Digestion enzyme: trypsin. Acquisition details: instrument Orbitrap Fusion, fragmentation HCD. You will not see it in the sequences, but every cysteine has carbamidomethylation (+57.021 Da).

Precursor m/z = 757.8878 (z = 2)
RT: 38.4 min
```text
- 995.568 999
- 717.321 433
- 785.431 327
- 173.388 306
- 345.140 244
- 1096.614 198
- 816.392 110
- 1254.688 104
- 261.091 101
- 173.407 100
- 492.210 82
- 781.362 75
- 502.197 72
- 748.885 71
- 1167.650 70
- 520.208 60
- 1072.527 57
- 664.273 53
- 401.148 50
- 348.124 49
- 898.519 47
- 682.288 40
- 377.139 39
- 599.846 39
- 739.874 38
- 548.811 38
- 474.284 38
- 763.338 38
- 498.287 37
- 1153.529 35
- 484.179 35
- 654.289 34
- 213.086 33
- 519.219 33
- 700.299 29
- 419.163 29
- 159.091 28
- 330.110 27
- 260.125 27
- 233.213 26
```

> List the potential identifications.
MESATPIPVDLWR, probability 0.99

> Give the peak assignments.
159.091 (imm(W)) | 260.125 (internal SAT) | 261.091 (b(2)) | 330.110 (b(3)-H2O) | 348.124 (b(3)) | 401.148 (b(4)-H2O) | 419.163 (b(4)) | 474.284 (y(3)) | 492.210 (a(5)) | 498.287 (y(8)++) | 502.197 (b(5)-H2O) | 520.208 (b(5)) | 548.811 (y(9)++) | 748.885 (prec-H2O++) | 785.431 (y(6)) | 898.519 (y(7)) | 995.568 (y(8)) | 1096.614 (y(9)) | 1167.650 (y(10)) | 1254.688 (y(11))

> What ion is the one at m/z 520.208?
You are looking at b(5) at m/z 520.208, which corresponds to the first 5 residues (MESAT), charge 1+.

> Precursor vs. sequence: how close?
Using the theoretical m/z of 757.8872, one obtains an error of +0.8 ppm.

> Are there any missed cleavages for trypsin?
It has none.